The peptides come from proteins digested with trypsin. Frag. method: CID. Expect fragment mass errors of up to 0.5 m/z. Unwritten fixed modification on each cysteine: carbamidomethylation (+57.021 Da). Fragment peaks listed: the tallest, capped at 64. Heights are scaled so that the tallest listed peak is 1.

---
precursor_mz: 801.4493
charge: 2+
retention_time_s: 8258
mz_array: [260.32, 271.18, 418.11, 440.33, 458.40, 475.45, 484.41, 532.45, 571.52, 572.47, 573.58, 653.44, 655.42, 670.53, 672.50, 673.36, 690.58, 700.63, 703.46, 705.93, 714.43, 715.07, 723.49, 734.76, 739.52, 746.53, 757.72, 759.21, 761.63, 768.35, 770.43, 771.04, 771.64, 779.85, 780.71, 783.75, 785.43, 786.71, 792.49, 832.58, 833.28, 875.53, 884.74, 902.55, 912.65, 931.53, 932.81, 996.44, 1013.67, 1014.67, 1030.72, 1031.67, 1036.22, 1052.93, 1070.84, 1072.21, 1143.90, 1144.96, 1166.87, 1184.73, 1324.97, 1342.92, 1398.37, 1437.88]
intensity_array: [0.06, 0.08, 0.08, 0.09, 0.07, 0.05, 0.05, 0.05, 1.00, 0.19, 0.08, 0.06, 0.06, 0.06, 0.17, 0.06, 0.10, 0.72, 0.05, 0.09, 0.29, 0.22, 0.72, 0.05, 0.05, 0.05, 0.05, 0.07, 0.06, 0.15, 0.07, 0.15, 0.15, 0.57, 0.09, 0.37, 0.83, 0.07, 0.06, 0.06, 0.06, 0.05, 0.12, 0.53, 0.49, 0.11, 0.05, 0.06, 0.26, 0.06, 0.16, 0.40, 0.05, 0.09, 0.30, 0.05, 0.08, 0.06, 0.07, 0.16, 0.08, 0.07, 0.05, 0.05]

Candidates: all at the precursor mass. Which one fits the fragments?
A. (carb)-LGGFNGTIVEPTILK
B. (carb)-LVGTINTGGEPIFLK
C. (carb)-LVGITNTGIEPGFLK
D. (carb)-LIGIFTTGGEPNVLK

A, (carb)-LGGFNGTIVEPTILK. Per candidate, the matched b and y ions number 15 for A, 4 for B, 5 for C and 4 for D.

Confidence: strong
Fragment ions:
m/z 260.32: y2
m/z 271.18: b3
m/z 532.45: b5
m/z 571.52: y5
m/z 672.50: b7-H2O
m/z 690.58: b7
m/z 700.63: y6
m/z 714.43: y14-H2O²⁺
m/z 723.49: y14²⁺
m/z 785.43: b8-H2O
m/z 884.74: b9-H2O
m/z 902.55: b9
m/z 912.65: y8
m/z 1013.67: y9 or b10-H2O
m/z 1031.67: b10
m/z 1070.84: y10
m/z 1166.87: y11-H2O
m/z 1184.73: y11
m/z 1324.97: b13-H2O
m/z 1342.92: b13
m/z 1437.88: b14-H2O